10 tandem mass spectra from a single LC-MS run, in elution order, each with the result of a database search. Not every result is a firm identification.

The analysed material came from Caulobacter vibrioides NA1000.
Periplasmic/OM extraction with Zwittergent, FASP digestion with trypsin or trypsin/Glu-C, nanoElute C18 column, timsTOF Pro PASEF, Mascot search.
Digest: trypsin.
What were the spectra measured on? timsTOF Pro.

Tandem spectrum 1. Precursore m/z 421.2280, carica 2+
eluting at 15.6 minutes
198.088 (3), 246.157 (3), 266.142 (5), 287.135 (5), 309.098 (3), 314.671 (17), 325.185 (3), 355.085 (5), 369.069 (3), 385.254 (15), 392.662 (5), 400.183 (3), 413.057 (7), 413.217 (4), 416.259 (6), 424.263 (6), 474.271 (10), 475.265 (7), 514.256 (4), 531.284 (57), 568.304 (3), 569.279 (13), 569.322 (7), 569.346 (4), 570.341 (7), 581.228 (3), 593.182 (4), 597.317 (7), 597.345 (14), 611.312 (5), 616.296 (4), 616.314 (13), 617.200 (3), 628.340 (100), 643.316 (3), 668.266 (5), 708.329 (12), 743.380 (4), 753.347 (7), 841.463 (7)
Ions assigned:
y6 628.340
y5 531.284
y6²⁺ 314.671
y4 474.271
y6-NH3 611.312
y2-NH3 287.135
y5-NH3 514.256
int. PGAV 325.185
Peptide candidates: {"VNPGAVER": "90%"}
Calculated mass: 840.4454 Da
Intensity explained: 51%
Bonds covered: 3 of 7
Order taken from the database: V1-N2, A5-R8

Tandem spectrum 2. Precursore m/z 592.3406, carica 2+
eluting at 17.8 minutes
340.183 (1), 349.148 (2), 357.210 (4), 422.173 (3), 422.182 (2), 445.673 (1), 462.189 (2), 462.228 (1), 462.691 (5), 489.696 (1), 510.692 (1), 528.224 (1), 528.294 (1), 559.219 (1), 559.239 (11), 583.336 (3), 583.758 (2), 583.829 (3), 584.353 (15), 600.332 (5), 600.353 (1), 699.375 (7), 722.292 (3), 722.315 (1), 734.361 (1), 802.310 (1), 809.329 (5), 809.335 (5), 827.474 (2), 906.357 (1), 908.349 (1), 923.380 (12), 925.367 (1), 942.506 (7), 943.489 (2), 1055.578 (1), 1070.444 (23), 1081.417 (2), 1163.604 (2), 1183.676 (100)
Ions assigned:
p 1183.676
y5 584.353
y8 942.506
y6 699.375
b5 600.332
b3 357.210
p-H2O²⁺ 583.336
p-NH3²⁺ 583.829
y7 827.474
y9²⁺ 528.294
b3-NH3 340.183
y9 1055.578
Peptide candidates: {"KLDKDPLAQR": "99%"}
Calculated mass: 1182.6721 Da
Intensity explained: 61%
Bonds covered: 5 of 9
Order taken from the database: P6-R10
Probable second peptide in the scan: IFNSYHC(cam)SR (2+), giving y3 422.182, y4 559.239, y6 809.335, y7 923.380, y8 1070.444

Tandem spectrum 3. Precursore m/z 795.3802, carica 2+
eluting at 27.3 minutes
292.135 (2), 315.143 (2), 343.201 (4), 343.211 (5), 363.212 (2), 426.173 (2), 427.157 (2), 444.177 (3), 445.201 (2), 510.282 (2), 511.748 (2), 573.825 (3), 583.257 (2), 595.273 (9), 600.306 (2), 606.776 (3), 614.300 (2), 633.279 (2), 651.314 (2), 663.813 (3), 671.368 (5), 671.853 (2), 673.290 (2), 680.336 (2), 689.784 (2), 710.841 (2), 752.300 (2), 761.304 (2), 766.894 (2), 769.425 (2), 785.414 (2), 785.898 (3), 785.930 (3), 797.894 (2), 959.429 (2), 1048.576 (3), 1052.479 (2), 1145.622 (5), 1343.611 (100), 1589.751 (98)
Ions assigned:
y13 1343.611
p 1589.751
y11²⁺ 595.273
y6 680.336
y10 1052.479
Peptide candidates: {"FVPGHGPMSTFGAER": "90%"}
Calculated mass: 1588.7456 Da
Intensity explained: 71%
Bonds covered: 4 of 14
Order taken from the database: F1-V2, P3-G4, G6-S9, T10-R15

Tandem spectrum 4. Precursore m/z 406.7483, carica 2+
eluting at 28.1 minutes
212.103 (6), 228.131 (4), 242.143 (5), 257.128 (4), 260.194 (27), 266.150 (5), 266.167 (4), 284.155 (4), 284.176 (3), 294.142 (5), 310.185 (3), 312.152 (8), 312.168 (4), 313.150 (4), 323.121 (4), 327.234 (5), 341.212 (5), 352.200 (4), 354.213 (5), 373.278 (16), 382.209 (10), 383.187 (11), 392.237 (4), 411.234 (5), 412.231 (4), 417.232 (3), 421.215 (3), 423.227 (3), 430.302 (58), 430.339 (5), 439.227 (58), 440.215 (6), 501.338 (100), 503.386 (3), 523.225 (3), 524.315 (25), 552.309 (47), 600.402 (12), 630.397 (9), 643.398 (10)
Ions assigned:
y5 501.338
y4 430.302
y2 260.194
y3 373.278
y6 600.402
b4 383.187
b3 312.152
b5 440.215
b3-H2O 294.142
a3 284.155
int. VAG 228.131
Peptide candidates: {"(pyro)-QTVAGLLK": "98%"}
Calculated mass: 811.4804 Da
Intensity explained: 50%
Bonds covered: 5 of 7
Order taken from the database: Q1-T2, L7-K8

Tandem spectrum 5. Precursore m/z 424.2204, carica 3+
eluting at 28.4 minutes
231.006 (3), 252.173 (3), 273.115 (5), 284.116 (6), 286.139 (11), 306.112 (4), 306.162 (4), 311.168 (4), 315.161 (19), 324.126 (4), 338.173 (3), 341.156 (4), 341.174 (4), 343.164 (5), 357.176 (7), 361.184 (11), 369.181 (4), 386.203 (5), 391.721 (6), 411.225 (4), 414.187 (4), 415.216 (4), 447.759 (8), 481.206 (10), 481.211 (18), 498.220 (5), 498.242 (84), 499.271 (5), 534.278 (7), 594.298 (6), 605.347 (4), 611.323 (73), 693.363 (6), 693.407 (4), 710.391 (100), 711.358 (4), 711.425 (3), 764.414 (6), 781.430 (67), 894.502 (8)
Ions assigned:
y6 710.391
y4 498.242
y5 611.323
y7 781.430
y4-NH3 481.211
int. GDL 286.139
y3 361.184
y8²⁺ 447.759
y8 894.502
int. GDLA 357.176
y6-NH3 693.363
y7-NH3 764.414
y5-NH3 594.298
y2-NH3 273.115
y5²⁺ 306.162
int. HAD 324.126
Peptide candidates: {"FGGDLAVIHADR": "99%"}
Calculated mass: 1269.6466 Da
Intensity explained: 77%
Bonds covered: 6 of 11
Order taken from the database: F1-D4, A10-R12

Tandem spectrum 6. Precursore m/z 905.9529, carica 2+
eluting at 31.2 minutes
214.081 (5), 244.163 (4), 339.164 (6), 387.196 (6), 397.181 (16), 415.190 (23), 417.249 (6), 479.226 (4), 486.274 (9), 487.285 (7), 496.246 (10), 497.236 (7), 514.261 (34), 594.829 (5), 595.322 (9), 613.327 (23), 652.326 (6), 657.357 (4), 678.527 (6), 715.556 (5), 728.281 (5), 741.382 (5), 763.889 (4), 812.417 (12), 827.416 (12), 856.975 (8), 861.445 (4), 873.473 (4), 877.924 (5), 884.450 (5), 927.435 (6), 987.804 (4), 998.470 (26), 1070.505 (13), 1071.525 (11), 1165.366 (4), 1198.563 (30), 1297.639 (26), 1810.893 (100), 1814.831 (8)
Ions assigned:
b6 514.261
y11 1198.563
y12 1297.639
b5 415.190
b7 613.327
b5-H2O 397.181
y10 1070.505
b9 812.417
b6-H2O 496.246
b7-H2O 595.322
b6-NH3 497.236
y5 487.285
b10 927.435
a5 387.196
y8 884.450
b8 741.382
y2 244.163
Peptide candidates: {"SAQGAVVQADYSFATAPK": "90%"}
Calculated mass: 1809.8897 Da
Intensity explained: 48%
Bonds covered: 8 of 17
Order taken from the database: S1-A5, Y11-F13, A14-A16, P17-K18

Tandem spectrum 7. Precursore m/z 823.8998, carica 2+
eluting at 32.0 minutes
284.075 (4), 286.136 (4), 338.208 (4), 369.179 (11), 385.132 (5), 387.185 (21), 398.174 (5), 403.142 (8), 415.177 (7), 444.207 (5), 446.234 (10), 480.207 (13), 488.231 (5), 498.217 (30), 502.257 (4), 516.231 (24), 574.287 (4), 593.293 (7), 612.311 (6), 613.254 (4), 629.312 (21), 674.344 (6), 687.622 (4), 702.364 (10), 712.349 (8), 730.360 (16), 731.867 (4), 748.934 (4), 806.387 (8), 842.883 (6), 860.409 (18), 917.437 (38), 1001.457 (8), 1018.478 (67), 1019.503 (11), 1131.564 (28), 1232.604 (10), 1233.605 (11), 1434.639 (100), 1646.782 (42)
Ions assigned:
y10 1018.478
p 1646.782
y9 917.437
b5-H2O 498.217
y11 1131.564
b5 516.231
b6 629.312
a4 387.185
y8 860.409
b7 730.360
y12+i 1233.605
y4 446.234
y12 1232.604
a7 702.364
b7-H2O 712.349
y10-NH3 1001.457
b4 415.177
y6 674.344
a5 488.231
Peptide candidates: {"EGDITLTGADDIAEAR": "90%"}
Calculated mass: 1645.7795 Da
Intensity explained: 63%
Bonds covered: 7 of 15
Order taken from the database: E1-I4, A9-D10, D11-I12, A13-R16

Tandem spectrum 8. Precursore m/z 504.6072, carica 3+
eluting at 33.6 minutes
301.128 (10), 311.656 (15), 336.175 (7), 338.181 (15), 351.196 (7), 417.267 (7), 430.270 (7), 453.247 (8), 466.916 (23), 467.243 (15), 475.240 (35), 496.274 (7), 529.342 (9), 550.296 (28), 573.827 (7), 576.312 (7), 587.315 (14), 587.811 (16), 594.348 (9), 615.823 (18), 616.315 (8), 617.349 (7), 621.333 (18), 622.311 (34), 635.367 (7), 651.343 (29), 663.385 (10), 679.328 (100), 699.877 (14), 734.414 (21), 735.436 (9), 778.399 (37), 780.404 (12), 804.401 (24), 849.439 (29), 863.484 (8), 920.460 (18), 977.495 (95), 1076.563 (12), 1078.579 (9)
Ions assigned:
y5 679.328
y9 977.495
y6 778.399
y3 475.240
y4 622.311
y7 849.439
y13²⁺ 651.343
y14³⁺ 466.916
b9 734.414
y8 920.460
y12²⁺ 615.823
b13²⁺ 587.811
y4²⁺ 311.656
y2 338.181
y14²⁺ 699.877
y11²⁺ 587.315
y10 1076.563
b8 663.385
int. HY 301.128
Peptide candidates: {"LPAGPVGAAVGFHYR": "99%"}
Calculated mass: 1510.8045 Da
Intensity explained: 71%
Bonds covered: 13 of 14
Order taken from the database: Y14-R15

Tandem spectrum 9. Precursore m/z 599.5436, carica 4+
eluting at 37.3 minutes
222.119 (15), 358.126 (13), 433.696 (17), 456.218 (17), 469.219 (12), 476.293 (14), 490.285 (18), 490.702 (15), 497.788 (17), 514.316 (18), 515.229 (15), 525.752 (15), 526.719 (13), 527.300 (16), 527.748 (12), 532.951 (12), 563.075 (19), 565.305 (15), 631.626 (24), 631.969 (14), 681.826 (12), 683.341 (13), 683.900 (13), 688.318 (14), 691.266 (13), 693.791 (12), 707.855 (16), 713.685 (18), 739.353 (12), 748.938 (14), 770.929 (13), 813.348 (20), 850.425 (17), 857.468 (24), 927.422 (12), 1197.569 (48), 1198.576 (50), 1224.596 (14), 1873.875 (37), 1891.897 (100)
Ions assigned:
y18 1891.897
y18-H2O 1873.875
y13-H2O²⁺ 707.855
y11 1224.596
Peptide candidates: {"AVSFVGSSDIAHYVYQTGTAHGK": "60%"}

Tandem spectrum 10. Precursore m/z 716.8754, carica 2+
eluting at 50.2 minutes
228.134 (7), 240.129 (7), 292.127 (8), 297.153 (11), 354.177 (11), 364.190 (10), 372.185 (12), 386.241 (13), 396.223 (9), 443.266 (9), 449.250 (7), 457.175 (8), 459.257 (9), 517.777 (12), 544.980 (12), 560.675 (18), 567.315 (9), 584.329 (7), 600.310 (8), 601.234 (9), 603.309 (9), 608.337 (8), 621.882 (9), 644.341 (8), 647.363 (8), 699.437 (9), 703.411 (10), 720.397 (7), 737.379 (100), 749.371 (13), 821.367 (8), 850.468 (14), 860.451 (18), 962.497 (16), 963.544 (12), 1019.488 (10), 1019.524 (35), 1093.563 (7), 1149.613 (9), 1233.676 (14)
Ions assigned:
y8 1019.524
y7 962.497
b4-H2O 297.153
y10²⁺ 603.309
b5-H2O 396.223
y11-NH3²⁺ 644.341
b3 228.134
Peptide candidates: {"AGVSVGTLYQYFK": "90%"}
Calculated mass: 1431.7398 Da
Intensity explained: 18%
Bonds covered: 3 of 12
Order taken from the database: A1-V3, S4-V5, T7-K13